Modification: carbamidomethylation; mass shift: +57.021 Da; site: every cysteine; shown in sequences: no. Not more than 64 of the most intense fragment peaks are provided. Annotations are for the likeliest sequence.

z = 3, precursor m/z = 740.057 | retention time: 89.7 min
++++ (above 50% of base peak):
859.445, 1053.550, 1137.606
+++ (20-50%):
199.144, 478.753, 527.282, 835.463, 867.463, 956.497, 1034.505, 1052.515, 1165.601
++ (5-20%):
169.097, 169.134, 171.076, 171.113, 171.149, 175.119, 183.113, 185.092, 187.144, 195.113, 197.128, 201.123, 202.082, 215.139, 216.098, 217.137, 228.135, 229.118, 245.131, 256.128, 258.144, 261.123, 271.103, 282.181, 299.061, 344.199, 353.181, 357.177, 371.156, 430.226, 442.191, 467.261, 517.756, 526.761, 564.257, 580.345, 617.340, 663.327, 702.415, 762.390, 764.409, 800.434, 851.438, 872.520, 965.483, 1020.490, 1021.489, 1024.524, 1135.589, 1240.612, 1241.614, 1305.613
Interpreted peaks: 175.119 y(1) +R | 564.257 y(5) | 663.327 y(6) +V | 762.390 y(7) +V | 859.445 y(8) +P | 430.226 y(8) 2+ | 956.497 y(9) +P | 478.753 y(9) 2+ | 1053.550 y(10) +P | 527.282 y(10) 2+ | 617.340 b(5) | 764.409 b(6) +F | 851.438 b(7) +S | 965.483 b(8) +N | 1052.515 b(9) +S | 526.761 b(9) 2+ | 1165.601 b(10) +L | 1034.505 b(9)-H2O | 517.756 b(9)-H2O 2+ | 1024.524 a(9) | 1137.606 a(10) | 169.134 internal-PV-CO | 171.149 internal-VV-CO | 183.113 internal-SL-H2O | 195.113 internal-PP | 197.128 internal-PV | 199.144 internal-VV | 201.123 internal-SL | 202.082 internal-SN | 261.123 internal-PY
Peptide matches:
1. SRPYLFSNSLPPPVVGCATR | probable
Explained intensity: 70% | Backbone bonds with an ion: 12 of 19 | From protein: 2-amino-3-ketobutyrate coenzyme A ligase, mitochondrial (gcat, A0A8P4GJ67) | Location: 297-316 | Order not fixed by the main ion series: S1-L5, G16-T19

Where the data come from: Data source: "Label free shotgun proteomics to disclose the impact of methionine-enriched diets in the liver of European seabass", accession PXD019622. The specimen is from Dicentrarchus labrax. Sample details: material: liver; time: 85 days of feeding. Cleaved with trypsin. MS/MS acquired on Q Exactive.